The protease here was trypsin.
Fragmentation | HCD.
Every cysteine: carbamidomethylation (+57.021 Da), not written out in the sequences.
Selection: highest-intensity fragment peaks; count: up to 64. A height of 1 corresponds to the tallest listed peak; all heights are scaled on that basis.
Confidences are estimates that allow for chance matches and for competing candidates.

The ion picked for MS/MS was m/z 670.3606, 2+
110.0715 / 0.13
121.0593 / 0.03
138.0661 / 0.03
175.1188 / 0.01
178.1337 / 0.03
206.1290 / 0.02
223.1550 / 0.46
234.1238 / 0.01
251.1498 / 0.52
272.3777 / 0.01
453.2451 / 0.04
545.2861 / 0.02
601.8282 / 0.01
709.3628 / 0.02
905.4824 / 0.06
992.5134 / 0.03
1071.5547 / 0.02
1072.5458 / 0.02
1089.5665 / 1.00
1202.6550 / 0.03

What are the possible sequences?
HLPSPVTAQAYR, firm, 99%

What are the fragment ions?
[(110.07, "imm(H)"), (175.12, "y1"), (223.16, "a2"), (251.15, "b2"), (453.25, "y8(2+)"), (545.29, "y10(2+)"), (601.83, "y11(2+)"), (709.36, "y6"), (905.48, "y8"), (992.51, "y9"), (1071.55, "y10-H2O"), (1072.55, "y10-NH3"), (1089.57, "y10"), (1202.66, "y11")]

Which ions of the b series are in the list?
b2.

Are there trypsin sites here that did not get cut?
Missed cleavages: none.

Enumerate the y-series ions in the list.
y1, y6, y8, y9, y10 and y11.